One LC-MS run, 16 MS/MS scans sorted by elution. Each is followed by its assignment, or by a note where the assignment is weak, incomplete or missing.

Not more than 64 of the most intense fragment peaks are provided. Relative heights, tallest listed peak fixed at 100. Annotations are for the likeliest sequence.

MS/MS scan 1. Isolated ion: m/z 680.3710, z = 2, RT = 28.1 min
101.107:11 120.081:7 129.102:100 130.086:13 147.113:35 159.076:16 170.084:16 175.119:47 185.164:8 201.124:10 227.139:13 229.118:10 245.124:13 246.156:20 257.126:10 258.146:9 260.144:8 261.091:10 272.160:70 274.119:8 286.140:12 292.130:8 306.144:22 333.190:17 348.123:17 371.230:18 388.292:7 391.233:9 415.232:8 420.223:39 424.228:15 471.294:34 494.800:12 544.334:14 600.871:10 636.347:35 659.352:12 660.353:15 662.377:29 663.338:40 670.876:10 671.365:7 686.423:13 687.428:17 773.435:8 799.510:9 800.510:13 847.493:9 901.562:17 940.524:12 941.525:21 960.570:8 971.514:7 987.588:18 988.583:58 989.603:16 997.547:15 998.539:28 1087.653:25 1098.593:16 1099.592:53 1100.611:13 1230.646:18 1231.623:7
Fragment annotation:
m/z 101.107: a1
m/z 175.119: y1
m/z 246.156: y2
m/z 260.144: b2
m/z 659.352: y6
m/z 660.353: y6 13C
m/z 940.524: y9
m/z 941.525: y9 13C
m/z 997.547: y10
m/z 1098.593: y11
m/z 1099.592: y11 13C
Ranking:
1. KMTGPALANVEAR picked at isotope +2, probability 90%
Mods: none

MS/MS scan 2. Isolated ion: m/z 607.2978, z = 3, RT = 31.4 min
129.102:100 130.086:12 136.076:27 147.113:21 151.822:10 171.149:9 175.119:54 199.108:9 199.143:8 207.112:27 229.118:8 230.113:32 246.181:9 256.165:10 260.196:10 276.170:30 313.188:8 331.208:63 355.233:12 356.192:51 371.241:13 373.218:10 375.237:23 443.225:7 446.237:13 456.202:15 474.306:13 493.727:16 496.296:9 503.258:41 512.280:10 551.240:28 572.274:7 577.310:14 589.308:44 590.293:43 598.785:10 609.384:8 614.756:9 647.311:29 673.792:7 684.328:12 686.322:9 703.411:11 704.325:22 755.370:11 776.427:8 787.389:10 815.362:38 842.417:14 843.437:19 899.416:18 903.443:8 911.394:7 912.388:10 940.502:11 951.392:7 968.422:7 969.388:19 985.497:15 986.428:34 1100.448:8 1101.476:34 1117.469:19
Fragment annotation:
m/z 171.149: internal-VV-CO
m/z 175.119: y1
m/z 199.143: internal-VV
m/z 230.113: internal-TQ
m/z 276.170: b2
m/z 331.208: y3
m/z 375.237: b3
m/z 446.237: y4
m/z 456.202: y10-H2O²⁺
m/z 474.306: b4
m/z 503.258: y5
m/z 572.274: y6-H2O
m/z 590.293: y6
m/z 614.756: y13-NH3²⁺
m/z 647.311: y7
m/z 673.792: y14²⁺
m/z 686.322: y8-H2O
m/z 703.411: b6
m/z 704.325: y8
m/z 815.362: y9-NH3
m/z 911.394: y10-H2O
m/z 912.388: y10-NH3
m/z 968.422: y11-H2O
m/z 969.388: y11-NH3
m/z 986.428: y11
m/z 1100.448: y12-NH3
m/z 1117.469: y12
Ranking:
1. FKVVTQMGN(-17.03)QGGSGDGVR, probability 45%
2. FKVVTQMGNQ(-17.03)GGSGDGVR, probability 30%
Same sequence; the site is what is uncertain.

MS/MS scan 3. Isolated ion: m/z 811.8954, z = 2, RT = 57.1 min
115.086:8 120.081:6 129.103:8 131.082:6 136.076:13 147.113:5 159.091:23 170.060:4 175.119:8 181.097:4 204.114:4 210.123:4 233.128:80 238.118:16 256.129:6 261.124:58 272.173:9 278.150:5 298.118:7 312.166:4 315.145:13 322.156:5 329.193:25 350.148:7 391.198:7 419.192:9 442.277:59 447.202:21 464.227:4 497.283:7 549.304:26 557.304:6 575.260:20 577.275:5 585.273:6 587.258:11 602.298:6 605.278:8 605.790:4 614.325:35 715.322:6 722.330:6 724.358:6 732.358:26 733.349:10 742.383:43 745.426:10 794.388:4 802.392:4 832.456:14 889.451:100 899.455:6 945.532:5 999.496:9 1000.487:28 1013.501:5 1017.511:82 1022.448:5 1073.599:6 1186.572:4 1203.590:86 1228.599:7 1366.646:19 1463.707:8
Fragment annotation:
m/z 120.081: F immonium
m/z 131.082: a2
m/z 136.076: Y immonium
m/z 159.091: W immonium
m/z 175.119: y1
m/z 233.128: internal-PY-CO
m/z 238.118: b3-H2O
m/z 256.129: b3
m/z 261.124: internal-PY
m/z 272.173: y2
m/z 312.166: y3-NH3
m/z 315.145: internal-WQ
m/z 322.156: internal-YW-CO
m/z 329.193: y3
m/z 350.148: internal-YW
m/z 391.198: a4
m/z 419.192: b4
m/z 442.277: y4
m/z 447.202: internal-PYW
m/z 557.304: y5
m/z 575.260: internal-PYWQ
m/z 587.258: b5-H2O
m/z 602.298: y10²⁺
m/z 614.325: y6
m/z 715.322: b6-H2O
m/z 722.330: internal-PYWQF
m/z 732.358: y12²⁺
m/z 742.383: y7
m/z 802.392: precursor-H2O²⁺
m/z 889.451: y8
m/z 999.496: y9-H2O
m/z 1000.487: y9-NH3
m/z 1017.511: y9
m/z 1186.572: y10-NH3
m/z 1203.590: y10
m/z 1366.646: y11
m/z 1463.707: y12
Ranking:
1. GTPYWQFQGDIGPR picked at isotope +1, probability 99%
Mods: none

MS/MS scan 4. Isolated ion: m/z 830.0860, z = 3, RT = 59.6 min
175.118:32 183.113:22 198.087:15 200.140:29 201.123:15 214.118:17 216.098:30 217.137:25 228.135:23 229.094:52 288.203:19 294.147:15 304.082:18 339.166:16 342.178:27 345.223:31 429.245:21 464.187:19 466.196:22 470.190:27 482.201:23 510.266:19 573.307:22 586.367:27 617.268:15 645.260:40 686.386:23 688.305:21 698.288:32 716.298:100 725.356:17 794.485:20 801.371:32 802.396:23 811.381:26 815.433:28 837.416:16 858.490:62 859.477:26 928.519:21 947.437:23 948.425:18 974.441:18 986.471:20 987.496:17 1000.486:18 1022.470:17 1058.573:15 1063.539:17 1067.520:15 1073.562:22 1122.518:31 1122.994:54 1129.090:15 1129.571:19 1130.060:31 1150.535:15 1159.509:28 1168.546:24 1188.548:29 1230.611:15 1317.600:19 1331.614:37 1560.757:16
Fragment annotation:
m/z 175.118: y1
m/z 573.307: y5
m/z 686.386: y6
m/z 815.433: y7
m/z 928.519: y8
m/z 986.471: b17²⁺
m/z 987.496: y17-H2O²⁺
m/z 1000.486: b8
Ranking:
1. NQRPELFDM(+15.99)LNGQIELGQNVR picked at isotope +1, probability 60%
2. NQRPELFDM(+15.99)LN(+0.98)GQIELGQNVR, probability 25%
The 1 Da shift has two readings: isotope or deamidation.

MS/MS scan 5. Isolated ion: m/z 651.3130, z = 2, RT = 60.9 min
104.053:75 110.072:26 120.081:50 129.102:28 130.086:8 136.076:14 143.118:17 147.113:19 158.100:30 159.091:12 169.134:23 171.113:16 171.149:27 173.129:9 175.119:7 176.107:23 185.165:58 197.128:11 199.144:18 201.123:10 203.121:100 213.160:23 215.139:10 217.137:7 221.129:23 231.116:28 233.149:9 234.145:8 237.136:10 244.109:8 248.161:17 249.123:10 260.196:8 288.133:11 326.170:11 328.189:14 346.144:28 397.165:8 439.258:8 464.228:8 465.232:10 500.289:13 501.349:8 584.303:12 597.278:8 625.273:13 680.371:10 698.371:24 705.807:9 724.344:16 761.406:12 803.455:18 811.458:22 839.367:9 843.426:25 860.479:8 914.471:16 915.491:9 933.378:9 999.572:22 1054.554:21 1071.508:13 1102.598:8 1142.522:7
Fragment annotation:
m/z 104.053: M immonium
m/z 110.072: H immonium
m/z 203.121: a2
m/z 215.139: y2-H2O
m/z 231.116: b2
m/z 233.149: y2
m/z 346.144: b3
m/z 397.165: internal-MQH
m/z 584.303: y5
m/z 1071.508: y9
Ranking:
1. MVDLMQHVN(+0.98)TL, probability 40%

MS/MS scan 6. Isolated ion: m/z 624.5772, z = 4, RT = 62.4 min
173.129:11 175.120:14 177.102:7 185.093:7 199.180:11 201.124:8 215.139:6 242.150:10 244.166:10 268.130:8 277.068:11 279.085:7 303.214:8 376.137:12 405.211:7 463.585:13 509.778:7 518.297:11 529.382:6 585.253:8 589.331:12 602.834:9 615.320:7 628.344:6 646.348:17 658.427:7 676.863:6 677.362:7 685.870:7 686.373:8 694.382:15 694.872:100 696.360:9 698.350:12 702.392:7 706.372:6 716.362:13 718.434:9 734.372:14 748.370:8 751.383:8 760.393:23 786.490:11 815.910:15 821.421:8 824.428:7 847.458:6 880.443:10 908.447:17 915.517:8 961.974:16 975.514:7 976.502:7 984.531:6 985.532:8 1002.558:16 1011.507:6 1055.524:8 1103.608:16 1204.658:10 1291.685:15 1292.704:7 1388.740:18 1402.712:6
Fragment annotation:
m/z 185.093: internal-PS
m/z 215.139: internal-TL
m/z 242.150: internal-IQ
m/z 303.214: y2
m/z 463.585: y12³⁺
m/z 529.382: y4
m/z 602.834: y10²⁺
m/z 646.348: y11²⁺
m/z 658.427: y5
m/z 685.870: y12-H2O²⁺
m/z 686.373: y12-H2O²⁺ 13C
m/z 694.872: y12²⁺
m/z 716.362: b7-H2O
m/z 734.372: b7
m/z 751.383: y13-H2O²⁺
m/z 760.393: y13²⁺
m/z 786.490: y6
m/z 815.910: y14-NH3²⁺
m/z 824.428: y14²⁺
m/z 847.458: b8
m/z 915.517: y7
m/z 975.514: b9
m/z 985.532: y8-NH3
m/z 1002.558: y8
m/z 1103.608: y9
m/z 1204.658: y10
m/z 1291.685: y11
m/z 1388.740: y12
Ranking:
1. VGFESTLIQMPSTTSEQELLRK picked at isotope +1, probability 99%
Mods: none

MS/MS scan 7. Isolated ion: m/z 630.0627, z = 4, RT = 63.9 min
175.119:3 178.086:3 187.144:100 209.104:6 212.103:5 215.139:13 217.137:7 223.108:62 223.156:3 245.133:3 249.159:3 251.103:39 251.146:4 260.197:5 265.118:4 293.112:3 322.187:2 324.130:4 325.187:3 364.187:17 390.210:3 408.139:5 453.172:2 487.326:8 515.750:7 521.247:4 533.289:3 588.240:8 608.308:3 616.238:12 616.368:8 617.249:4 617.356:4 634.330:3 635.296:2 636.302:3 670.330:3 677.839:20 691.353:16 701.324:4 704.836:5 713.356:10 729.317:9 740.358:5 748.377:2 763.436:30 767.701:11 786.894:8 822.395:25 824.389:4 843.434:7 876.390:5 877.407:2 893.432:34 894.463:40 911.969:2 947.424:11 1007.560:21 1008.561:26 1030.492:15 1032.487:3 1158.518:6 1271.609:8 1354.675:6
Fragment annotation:
m/z 175.119: y1
m/z 187.144: a2
m/z 209.104: internal-AH
m/z 212.103: internal-PN
m/z 215.139: b2
m/z 217.137: internal-LM-CO
m/z 245.133: internal-LM
m/z 265.118: internal-YE-CO
m/z 293.112: internal-YE
m/z 322.187: internal-AHI
m/z 324.130: internal-DAH
m/z 325.187: internal-PNL
m/z 390.210: y3
m/z 408.139: internal-YED
m/z 453.172: internal-EDAH
m/z 515.750: y9²⁺
m/z 521.247: y4
m/z 608.308: y16³⁺
m/z 634.330: y5
m/z 670.330: y18³⁺
m/z 677.839: y12²⁺
m/z 691.353: y6
m/z 704.836: y13-NH3²⁺
m/z 713.356: y13²⁺
m/z 767.701: y20³⁺
m/z 786.894: y14²⁺
m/z 822.395: y7
m/z 843.434: y15²⁺
m/z 893.432: y8
m/z 911.969: y16²⁺
m/z 1030.492: y9
m/z 1354.675: y12
Ranking:
1. TIYEDAHIFAPNLHAMGLMTNR picked at isotope +2, probability 99%
Mods: none

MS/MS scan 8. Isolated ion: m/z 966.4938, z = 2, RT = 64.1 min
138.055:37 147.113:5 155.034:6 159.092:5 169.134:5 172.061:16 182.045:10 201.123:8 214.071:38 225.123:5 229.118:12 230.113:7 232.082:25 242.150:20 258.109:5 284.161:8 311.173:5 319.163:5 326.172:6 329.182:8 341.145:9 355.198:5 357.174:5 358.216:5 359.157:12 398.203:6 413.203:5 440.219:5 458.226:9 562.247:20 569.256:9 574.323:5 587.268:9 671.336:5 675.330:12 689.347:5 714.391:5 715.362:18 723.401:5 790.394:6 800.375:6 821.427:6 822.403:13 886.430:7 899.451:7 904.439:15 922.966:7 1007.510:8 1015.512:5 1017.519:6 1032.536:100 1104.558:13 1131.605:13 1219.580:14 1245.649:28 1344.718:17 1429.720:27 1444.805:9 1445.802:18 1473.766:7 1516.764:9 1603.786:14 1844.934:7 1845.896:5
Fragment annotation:
m/z 147.113: y1
m/z 201.123: a2
m/z 229.118: b2
m/z 230.113: internal-TGA
m/z 258.109: internal-GAE
m/z 311.173: internal-NVP
m/z 319.163: y3
m/z 358.216: internal-PLF
m/z 359.157: internal-ETGA
m/z 440.219: b5-H2O
m/z 458.226: b5
m/z 562.247: y5
m/z 569.256: b6-H2O
m/z 587.268: b6
m/z 675.330: y6
m/z 800.375: b8
m/z 822.403: y7
m/z 899.451: b9
m/z 1015.512: y9-NH3
m/z 1032.536: y9
m/z 1131.605: y10
m/z 1245.649: y11
m/z 1344.718: y12
m/z 1473.766: y13
Ranking:
1. VETGAEVNVPLFINEGDK picked at isotope +1, probability 99%
Mods: none

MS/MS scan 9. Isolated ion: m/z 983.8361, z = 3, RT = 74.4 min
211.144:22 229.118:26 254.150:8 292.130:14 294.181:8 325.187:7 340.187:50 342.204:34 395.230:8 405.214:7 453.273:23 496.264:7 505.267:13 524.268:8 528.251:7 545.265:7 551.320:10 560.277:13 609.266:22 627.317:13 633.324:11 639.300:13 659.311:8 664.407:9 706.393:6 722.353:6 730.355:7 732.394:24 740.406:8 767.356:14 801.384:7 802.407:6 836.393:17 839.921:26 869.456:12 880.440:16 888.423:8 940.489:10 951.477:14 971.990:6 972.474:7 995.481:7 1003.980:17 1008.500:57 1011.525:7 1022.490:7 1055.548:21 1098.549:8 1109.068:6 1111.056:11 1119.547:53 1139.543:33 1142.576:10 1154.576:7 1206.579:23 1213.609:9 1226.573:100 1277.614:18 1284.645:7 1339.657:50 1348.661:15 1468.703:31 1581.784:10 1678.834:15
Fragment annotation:
m/z 229.118: b2
m/z 254.150: internal-PGV
m/z 325.187: internal-QVP
m/z 342.204: b3
m/z 405.214: internal-LYQ
m/z 505.267: b4
m/z 545.265: y6-CH4SO
m/z 560.277: y11²⁺
m/z 609.266: y6
m/z 633.324: b5
m/z 722.353: y7
m/z 732.394: b6
m/z 836.393: y8
m/z 971.990: y21-CH4SO²⁺
m/z 1003.980: y21²⁺
m/z 1022.490: y10
m/z 1055.548: y11-CH4SO
m/z 1119.547: y11
m/z 1142.576: y12-CH4SO
m/z 1206.579: y12
m/z 1213.609: y25-H2O²⁺
m/z 1277.614: y13
m/z 1348.661: y14
Ranking:
1. DLLYQVPLPGVAGNYAASPSVNIGGM(+15.99)SNK picked at isotope +1, probability 99%
Mods: oxidation on M26

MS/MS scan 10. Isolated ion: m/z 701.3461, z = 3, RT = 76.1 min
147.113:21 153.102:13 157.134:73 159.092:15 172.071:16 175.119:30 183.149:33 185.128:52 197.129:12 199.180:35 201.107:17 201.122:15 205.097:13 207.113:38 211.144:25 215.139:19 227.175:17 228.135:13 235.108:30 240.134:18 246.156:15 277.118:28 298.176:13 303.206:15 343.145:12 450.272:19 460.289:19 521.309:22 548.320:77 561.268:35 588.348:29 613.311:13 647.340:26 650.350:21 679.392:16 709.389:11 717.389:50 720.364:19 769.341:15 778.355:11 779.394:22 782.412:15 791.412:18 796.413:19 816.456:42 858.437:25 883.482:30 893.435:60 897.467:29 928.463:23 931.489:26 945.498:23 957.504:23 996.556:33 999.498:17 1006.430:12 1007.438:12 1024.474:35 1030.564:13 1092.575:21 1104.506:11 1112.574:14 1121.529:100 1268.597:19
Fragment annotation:
m/z 147.113: y1
m/z 157.134: a2
m/z 185.128: b2
m/z 303.206: y3
m/z 343.145: internal-PMN
m/z 450.272: y4
m/z 521.309: y5
m/z 561.268: y10²⁺
m/z 650.350: y6
m/z 779.394: y7
m/z 893.435: y8
m/z 1024.474: y9
m/z 1104.506: y10-NH3
m/z 1121.529: y10
m/z 1268.597: y11
Ranking:
1. AILTTGFEFPMNEEAFGVK picked at isotope +1, probability 99%
Mods: none

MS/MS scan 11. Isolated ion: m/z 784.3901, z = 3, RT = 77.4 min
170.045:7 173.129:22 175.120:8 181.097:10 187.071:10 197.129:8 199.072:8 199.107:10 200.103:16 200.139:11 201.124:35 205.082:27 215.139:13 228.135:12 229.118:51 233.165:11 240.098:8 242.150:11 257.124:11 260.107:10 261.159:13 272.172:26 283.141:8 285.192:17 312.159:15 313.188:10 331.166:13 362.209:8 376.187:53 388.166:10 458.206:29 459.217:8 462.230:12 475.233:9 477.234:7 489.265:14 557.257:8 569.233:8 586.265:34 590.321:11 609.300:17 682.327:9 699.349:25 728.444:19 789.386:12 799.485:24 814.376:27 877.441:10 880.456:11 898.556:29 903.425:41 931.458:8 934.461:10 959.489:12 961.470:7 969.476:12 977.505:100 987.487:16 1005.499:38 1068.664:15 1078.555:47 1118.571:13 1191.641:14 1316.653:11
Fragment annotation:
m/z 187.071: y2-H2O
m/z 200.103: b3
m/z 205.082: y2
m/z 285.192: a4
m/z 313.188: b4
m/z 557.257: y5-NH3
m/z 877.441: b9
m/z 903.425: y8
m/z 934.461: b10
m/z 977.505: a11
m/z 987.487: b11-H2O
m/z 1005.499: b11
m/z 1316.653: b14-H2O
Ranking:
1. AGAITTTNFGAIESLPTMQQLDA picked at isotope +1, probability 90%
Mods: none

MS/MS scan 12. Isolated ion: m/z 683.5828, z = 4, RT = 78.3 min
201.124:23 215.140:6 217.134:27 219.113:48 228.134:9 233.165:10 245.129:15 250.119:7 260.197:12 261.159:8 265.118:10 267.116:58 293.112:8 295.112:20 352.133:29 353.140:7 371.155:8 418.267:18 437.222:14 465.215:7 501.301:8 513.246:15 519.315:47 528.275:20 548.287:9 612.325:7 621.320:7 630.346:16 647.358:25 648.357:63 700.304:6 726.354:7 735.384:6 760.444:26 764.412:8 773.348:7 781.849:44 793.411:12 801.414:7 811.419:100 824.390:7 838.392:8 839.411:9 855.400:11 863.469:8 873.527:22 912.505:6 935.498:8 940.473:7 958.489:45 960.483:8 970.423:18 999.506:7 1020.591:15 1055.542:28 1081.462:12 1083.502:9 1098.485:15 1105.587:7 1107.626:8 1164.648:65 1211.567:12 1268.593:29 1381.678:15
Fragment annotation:
m/z 201.124: y4-NH3²⁺
m/z 215.140: internal-TI
m/z 217.134: internal-PF-CO
m/z 233.165: internal-FL-CO
m/z 245.129: internal-PF
m/z 260.197: y2
m/z 261.159: internal-FL
m/z 265.118: internal-YE-CO
m/z 267.116: a2
m/z 293.112: internal-YE
m/z 295.112: b2
m/z 352.133: b3
m/z 418.267: y4
m/z 437.222: a4
m/z 465.215: b4
m/z 501.301: y5-H2O
m/z 513.246: internal-HFLD
m/z 519.315: y5
m/z 528.275: y9²⁺
m/z 630.346: y6-H2O
m/z 648.357: y6
m/z 781.849: b13²⁺
m/z 793.411: y7-H2O
m/z 811.419: y7
m/z 838.392: b14²⁺
m/z 940.473: y8-H2O
m/z 958.489: y8
m/z 1055.542: y9
Ranking:
1. YMGLQDENVHFLDLPFYETGTIK picked at isotope +1, probability 98%
Mods: none

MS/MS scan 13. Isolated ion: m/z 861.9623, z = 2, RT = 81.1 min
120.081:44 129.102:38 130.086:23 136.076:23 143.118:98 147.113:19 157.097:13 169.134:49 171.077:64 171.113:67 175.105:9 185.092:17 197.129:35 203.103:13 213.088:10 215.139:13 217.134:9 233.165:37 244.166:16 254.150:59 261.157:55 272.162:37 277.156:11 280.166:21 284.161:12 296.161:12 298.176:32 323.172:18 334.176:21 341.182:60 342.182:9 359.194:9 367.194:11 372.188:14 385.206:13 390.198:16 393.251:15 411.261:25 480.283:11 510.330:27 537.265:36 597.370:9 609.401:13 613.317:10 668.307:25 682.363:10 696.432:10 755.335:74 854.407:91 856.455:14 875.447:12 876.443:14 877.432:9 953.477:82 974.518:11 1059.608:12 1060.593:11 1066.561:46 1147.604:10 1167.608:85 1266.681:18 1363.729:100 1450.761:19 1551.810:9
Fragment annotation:
m/z 120.081: F immonium
m/z 129.102: y1-H2O
m/z 130.086: y1-NH3
m/z 143.118: a2
m/z 147.113: y1
m/z 157.097: internal-SP-CO
m/z 169.134: internal-PV-CO
m/z 171.113: b2
m/z 185.092: internal-SP
m/z 197.129: internal-PV
m/z 215.139: internal-IT
m/z 244.166: a3
m/z 254.150: b3-H2O
m/z 261.157: y2
m/z 272.162: b3
m/z 280.166: internal-PVT-H2O
m/z 284.161: internal-SPV
m/z 298.176: internal-PVT
m/z 341.182: b4-H2O
m/z 359.194: b4
m/z 372.188: y3-H2O
m/z 385.206: internal-TSPV
m/z 390.198: y3
m/z 411.261: internal-PVTL
m/z 510.330: internal-PVTLV
m/z 537.265: y4
m/z 609.401: internal-PVTLVV
m/z 668.307: y5
m/z 682.363: y12²⁺
m/z 755.335: y6
m/z 854.407: y7
m/z 953.477: y8
m/z 1066.561: y9
m/z 1167.608: y10
m/z 1266.681: y11
m/z 1363.729: y12
m/z 1450.761: y13
m/z 1551.810: y14
Ranking:
1. GITSPVTLVVSMFENK picked at isotope +1, probability 99%
Mods: none

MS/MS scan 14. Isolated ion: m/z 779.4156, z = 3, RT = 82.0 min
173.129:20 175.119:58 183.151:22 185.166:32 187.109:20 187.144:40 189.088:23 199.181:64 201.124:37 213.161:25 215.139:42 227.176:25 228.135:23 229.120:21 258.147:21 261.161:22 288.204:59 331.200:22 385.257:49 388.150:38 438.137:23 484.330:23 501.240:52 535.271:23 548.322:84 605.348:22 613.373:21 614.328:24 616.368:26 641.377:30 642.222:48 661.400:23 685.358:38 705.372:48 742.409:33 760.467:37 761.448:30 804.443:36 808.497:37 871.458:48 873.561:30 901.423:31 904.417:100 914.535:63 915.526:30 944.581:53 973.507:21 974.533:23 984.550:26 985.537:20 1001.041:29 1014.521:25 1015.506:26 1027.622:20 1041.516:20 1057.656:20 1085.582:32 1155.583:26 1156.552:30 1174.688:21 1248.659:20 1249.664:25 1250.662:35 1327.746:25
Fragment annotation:
m/z 189.088: b2
m/z 258.147: y2-NH3
m/z 616.368: y5
m/z 901.423: b9
m/z 914.535: y8
m/z 915.526: y16²⁺
m/z 1014.521: b10
m/z 1027.622: y9
m/z 1174.688: y10
Ranking:
1. STSDDKGPIIM(+15.99)FLNAIDILQK picked at isotope +1, probability 90%
Mods: oxidation on M11

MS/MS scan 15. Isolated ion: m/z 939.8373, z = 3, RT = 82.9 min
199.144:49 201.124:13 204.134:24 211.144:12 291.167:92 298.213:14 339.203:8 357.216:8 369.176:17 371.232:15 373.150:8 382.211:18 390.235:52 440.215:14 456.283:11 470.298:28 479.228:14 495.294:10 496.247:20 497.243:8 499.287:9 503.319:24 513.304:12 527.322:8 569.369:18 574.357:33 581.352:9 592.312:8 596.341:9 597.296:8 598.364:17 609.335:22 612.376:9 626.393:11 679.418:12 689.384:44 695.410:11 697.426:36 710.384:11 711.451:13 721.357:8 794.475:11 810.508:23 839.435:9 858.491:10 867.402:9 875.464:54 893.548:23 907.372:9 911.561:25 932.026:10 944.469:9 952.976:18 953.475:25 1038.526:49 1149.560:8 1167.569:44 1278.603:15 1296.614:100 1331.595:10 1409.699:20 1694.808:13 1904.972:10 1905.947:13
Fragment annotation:
m/z 199.144: b2
m/z 201.124: internal-VT
m/z 204.134: y2
m/z 211.144: internal-PI
m/z 291.167: y3
m/z 298.213: b3
m/z 357.216: internal-VVTG
m/z 371.232: internal-VTGL
m/z 373.150: internal-WDA
m/z 382.211: internal-PIGN
m/z 390.235: y4
m/z 456.283: b5
m/z 503.319: y5
m/z 569.369: b6
m/z 574.357: y6
m/z 609.335: internal-PIGNNI
m/z 626.393: b7
m/z 679.418: b8-H2O
m/z 689.384: y7
m/z 697.426: b8
m/z 810.508: b9
m/z 875.464: y8
m/z 893.548: b10-H2O
m/z 911.561: b10
m/z 944.469: y17-NH3²⁺
m/z 952.976: y17²⁺
m/z 953.475: y17²⁺ 13C
m/z 1038.526: y9
m/z 1149.560: y10-H2O
m/z 1167.569: y10
m/z 1278.603: y11-H2O
m/z 1296.614: y11
m/z 1409.699: y12
m/z 1694.808: y15
Ranking:
1. VVVTGLGALTPIGNNIEEYWDALVSGK picked at isotope +2, probability 99%
Mods: none

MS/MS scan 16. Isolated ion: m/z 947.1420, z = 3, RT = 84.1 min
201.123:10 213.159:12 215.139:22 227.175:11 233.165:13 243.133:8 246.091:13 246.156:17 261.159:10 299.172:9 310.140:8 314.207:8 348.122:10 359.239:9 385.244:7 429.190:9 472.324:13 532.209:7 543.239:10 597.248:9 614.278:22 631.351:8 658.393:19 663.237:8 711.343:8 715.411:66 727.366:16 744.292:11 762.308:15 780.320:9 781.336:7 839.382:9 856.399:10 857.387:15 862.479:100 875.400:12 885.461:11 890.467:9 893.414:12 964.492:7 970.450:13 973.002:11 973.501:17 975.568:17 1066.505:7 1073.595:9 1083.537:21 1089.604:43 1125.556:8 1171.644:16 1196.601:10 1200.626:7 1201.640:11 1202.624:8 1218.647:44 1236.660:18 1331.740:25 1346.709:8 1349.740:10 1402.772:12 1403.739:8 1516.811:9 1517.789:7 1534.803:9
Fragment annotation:
m/z 213.159: internal-VL
m/z 215.139: internal-LQ(+0.98)-CO
m/z 227.175: internal-LL
m/z 233.165: internal-LF-CO
m/z 243.133: internal-LQ(+0.98)
m/z 246.156: y2
m/z 261.159: internal-LF
m/z 299.172: internal-NAL
m/z 348.122: internal-MTD
m/z 359.239: y3
m/z 472.324: y4
m/z 532.209: b5-H2O
m/z 658.393: y6
m/z 715.411: y7
m/z 862.479: y8
m/z 975.568: y9
m/z 1089.604: y10
m/z 1200.626: y11-H2O
m/z 1218.647: y11
m/z 1331.740: y12
m/z 1402.772: y13
m/z 1516.811: y14
Ranking:
1. TTMTDM(+15.99)VLPSETNALQ(+0.98)NLFGGELLAR, probability 80%
2. TTMTDMVLP(+15.99)SETNALQNLFGGELLAR picked at isotope +1, probability 5%

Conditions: Taxon: Maribacter sp. MAR_2009_72. Conditions of this sample: strain: MAR_2009_72 (DSM 29384); material: cells; medium: HaHa_100V with 0.3 g/L casamino acids; treatment: galactose; dose: 2 g/L; time: harvest at OD600 0.25. Proteolysis: trypsin. Mass spectrometer: Q Exactive HF. Fragmentation method: HCD.